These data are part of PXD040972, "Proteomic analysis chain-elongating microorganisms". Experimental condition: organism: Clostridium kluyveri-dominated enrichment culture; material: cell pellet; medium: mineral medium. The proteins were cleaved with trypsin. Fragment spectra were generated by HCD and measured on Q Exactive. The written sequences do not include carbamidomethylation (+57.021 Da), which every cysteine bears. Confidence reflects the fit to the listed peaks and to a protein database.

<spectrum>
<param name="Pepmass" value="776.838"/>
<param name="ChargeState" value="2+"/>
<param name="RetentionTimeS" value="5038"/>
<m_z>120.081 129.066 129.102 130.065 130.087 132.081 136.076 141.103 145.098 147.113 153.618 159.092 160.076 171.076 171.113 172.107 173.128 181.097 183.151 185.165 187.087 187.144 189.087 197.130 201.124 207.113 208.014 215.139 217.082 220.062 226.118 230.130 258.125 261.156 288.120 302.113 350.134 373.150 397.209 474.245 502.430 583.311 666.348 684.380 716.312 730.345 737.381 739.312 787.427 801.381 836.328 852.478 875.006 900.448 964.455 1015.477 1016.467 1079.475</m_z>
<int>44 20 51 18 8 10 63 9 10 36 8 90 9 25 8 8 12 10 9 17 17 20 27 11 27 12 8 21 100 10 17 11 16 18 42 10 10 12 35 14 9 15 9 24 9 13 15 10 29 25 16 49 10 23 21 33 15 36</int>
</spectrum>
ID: TDAWDYAM[+15.9949]SVSYK
Match confidence: 99%
Elemental formula: C69H97N15O24S; Calculated monoisotopic mass: 1551.6552 Da; Bonds covered: 9 of 12; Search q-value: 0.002; Measured neutral mass: 1551.661 Da; Stretches of unproven order: T1-D2, S9-V10, S11-Y12
Ion assignments:
217.082,b2+
159.092,Imm-W
136.076,Imm-Y
129.102,y1-H2O+
288.120,b3+
1079.475,y9+
147.113,y1+
397.209,y3+
1015.477,y9-CH4SO+
189.087,a2+
801.381,y7+
900.448,y8-CH4SO+
964.455,y8+
258.125,int AW
737.381,y7-CH4SO+
583.311,y5+
730.345,y6+
373.150,int DAW
230.130,int AW-CO
350.134,int DYA
302.113,int WD
666.348,y6-CH4SO+
130.087,y1-NH3+